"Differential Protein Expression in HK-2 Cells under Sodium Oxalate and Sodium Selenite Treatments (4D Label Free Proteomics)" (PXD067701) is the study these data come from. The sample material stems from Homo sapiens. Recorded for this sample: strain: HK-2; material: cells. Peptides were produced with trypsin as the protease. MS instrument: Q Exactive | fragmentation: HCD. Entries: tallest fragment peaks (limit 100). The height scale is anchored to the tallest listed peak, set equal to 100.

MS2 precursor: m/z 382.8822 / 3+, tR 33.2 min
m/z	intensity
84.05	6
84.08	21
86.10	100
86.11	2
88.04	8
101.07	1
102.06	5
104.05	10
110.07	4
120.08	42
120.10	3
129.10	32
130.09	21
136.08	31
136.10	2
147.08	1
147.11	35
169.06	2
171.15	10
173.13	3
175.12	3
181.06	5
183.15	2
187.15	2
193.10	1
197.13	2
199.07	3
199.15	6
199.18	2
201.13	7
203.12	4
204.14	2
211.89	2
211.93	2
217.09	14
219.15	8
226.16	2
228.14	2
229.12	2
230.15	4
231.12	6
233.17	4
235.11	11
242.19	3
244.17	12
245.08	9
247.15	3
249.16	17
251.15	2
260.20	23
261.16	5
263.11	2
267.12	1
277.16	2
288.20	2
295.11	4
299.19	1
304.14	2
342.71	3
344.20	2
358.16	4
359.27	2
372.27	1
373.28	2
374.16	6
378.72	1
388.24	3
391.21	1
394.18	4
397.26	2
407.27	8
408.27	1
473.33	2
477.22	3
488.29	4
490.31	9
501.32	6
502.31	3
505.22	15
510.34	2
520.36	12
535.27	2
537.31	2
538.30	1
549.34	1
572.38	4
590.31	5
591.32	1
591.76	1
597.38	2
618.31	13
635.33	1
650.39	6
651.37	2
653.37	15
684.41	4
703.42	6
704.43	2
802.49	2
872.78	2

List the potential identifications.
1) EGYLSSLHLK (prob. 99%)

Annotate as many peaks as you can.
147.11  y1 +K
260.20  y2 +L
397.26  y3 +H
510.34  y4 +L
597.38  y5 +S
299.19  y5^2+
684.41  y6 +S
342.71  y6^2+
129.10  y1-H2O
130.09  y1-NH3
242.19  y2-H2O
169.06  b2-H2O
102.06  a1
84.05  E-H2O immonium
84.08  K-NH3 immonium
86.10  L/I immonium
110.07  H immonium
136.08  Y immonium

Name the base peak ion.
m/z 86.10, ion L/I immonium, the immonium ion of leucine or isoleucine.

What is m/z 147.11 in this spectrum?
The signal at m/z 147.11 is annotated y1: the last residue (K), charge 1+.

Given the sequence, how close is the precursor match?
m/z calculated: 382.8766. Resulting error: +14.5 ppm.